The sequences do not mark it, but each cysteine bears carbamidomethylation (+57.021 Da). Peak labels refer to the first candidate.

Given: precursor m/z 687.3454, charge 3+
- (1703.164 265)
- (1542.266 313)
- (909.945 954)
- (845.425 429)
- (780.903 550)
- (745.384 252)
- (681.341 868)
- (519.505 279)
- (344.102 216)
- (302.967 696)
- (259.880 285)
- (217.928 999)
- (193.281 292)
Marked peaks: y13++ = 745.38, y14++ +A = 780.90, y15++ +E = 845.43, y16++ +E = 909.95, precursor-H2O+++ = 681.34
Top hit: QLEEANDLLRTESDTAVR, probability 0.60
Precursor neutral mass: 2059.014 Da

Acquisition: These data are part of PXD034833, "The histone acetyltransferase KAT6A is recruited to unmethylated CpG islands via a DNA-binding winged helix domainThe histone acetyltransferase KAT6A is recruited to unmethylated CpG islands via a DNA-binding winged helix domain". The sample was sourced from Homo sapiens. Digestion protease: trypsin. For these measurements the instrument was Q Exactive HF and fragmentation was done by HCD.